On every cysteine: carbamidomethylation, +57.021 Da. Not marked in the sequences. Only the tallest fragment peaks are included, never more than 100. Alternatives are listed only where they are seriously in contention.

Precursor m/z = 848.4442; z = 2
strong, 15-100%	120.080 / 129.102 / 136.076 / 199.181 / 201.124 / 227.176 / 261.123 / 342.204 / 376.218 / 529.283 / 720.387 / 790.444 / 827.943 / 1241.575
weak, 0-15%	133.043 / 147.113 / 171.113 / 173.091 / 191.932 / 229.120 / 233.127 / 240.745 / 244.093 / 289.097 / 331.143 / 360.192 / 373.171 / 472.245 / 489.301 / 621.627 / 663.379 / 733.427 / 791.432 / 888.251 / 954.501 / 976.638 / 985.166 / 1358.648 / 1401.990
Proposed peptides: {"LLDIGCAYGPFISAAK": "99%"}
Theoretical neutral mass: 1694.8702 Da
Mass error: +2.2 ppm
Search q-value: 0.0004
Order not fixed by the main ion series: G5-Y8, P10-F11, S13-A15
Peak annotations: 342.204 b3 | 199.181 a2 | 227.176 b2 | 136.076 imm. Y | 201.124 y2-NH3 | 120.080 imm. F | 376.218 y4 | 790.444 y8 | 1241.575 y12 | 129.102 y1-H2O | 133.043 imm. C(cam) | 489.301 y5 | 171.113 internal IG | 229.120 internal LD | 733.427 y7 | 147.113 y1 | 331.143 internal IGC | 289.097 internal GCA

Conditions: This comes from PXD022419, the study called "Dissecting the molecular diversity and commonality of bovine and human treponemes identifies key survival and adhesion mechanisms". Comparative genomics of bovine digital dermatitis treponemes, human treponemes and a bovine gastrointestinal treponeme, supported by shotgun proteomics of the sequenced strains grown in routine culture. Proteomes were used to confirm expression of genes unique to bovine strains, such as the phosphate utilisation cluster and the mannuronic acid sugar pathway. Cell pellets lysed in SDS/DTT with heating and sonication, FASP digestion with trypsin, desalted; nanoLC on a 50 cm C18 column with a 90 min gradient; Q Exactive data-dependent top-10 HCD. Experimental condition: organism: Treponema pedis; material: cell pellet. For digestion, trypsin was used. The instrument used was Q Exactive.